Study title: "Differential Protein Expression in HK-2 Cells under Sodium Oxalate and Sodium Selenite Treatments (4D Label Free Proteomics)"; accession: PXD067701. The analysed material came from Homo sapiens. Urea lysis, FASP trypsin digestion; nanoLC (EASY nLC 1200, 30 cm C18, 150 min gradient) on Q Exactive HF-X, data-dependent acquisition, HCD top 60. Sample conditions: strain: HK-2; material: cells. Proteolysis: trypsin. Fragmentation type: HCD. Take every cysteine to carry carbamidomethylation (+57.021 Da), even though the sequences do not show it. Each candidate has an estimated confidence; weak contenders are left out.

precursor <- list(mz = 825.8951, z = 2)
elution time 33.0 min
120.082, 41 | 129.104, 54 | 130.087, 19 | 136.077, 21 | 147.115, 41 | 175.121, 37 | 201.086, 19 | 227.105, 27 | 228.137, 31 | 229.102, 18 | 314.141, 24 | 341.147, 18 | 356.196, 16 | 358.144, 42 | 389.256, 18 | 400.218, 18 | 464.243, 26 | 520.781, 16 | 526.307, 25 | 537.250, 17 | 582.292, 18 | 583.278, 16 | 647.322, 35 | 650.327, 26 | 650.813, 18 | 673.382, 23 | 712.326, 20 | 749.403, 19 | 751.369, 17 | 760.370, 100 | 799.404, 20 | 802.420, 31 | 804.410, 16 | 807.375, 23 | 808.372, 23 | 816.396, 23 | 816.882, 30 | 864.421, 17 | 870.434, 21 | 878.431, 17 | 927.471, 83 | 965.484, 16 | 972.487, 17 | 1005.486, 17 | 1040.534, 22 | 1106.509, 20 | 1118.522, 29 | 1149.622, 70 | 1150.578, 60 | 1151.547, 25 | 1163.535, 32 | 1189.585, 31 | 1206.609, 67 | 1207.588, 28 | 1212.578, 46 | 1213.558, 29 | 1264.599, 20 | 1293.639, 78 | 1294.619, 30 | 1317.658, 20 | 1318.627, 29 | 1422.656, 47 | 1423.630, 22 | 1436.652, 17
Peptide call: MPESGPSYEFHLTR 0.99
Mods: none
Theoretical neutral mass: 1649.7508 Da
Precursor error: +15.0 ppm
Backbone bonds with an ion: 10 of 13
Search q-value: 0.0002
Organism: Homo sapiens
Observed mass: 1649.776 Da
Order not fixed by the main ion series: G5-S7, L12-T13
Peak annotations:
120.082, 41 "imm(F)" | 129.104, 54 "none" | 130.087, 19 "none" | 136.077, 21 "imm(Y)" | 147.115, 41 "none" | 175.121, 37 "y1" | 201.086, 19 "none" | 227.105, 27 "none" | 228.137, 31 "none" | 229.102, 18 "b2" | 314.141, 24 "none" | 341.147, 18 "none" | 356.196, 16 "none" | 358.144, 42 "b3" | 389.256, 18 "y3" | 400.218, 18 "none" | 464.243, 26 "none" | 520.781, 16 "none" | 526.307, 25 "y4" | 537.250, 17 "none" | 582.292, 18 "none" | 583.278, 16 "none" | 647.322, 35 "y11^2" | 650.327, 26 "none" | 650.813, 18 "none" | 673.382, 23 "y5" | 712.326, 20 "none" | 749.403, 19 "none" | 751.369, 17 "y13-H2O^2" | 760.370, 100 "y13^2" | 799.404, 20 "none" | 802.420, 31 "y6" | 804.410, 16 "none" | 807.375, 23 "none" | 808.372, 23 "none" | 816.396, 23 "none" | 816.882, 30 "prec-H2O^2" | 864.421, 17 "none" | 870.434, 21 "none" | 878.431, 17 "none" | 927.471, 83 "none" | 965.484, 16 "y7" | 972.487, 17 "none" | 1005.486, 17 "none" | 1040.534, 22 "none" | 1106.509, 20 "none" | 1118.522, 29 "none" | 1149.622, 70 "none" | 1150.578, 60 "none" | 1151.547, 25 "none" | 1163.535, 32 "none" | 1189.585, 31 "y10-NH3" | 1206.609, 67 "y10" | 1207.588, 28 "none" | 1212.578, 46 "none" | 1213.558, 29 "none" | 1264.599, 20 "none" | 1293.639, 78 "y11" | 1294.619, 30 "none" | 1317.658, 20 "none" | 1318.627, 29 "none" | 1422.656, 47 "y12" | 1423.630, 22 "none" | 1436.652, 17 "none"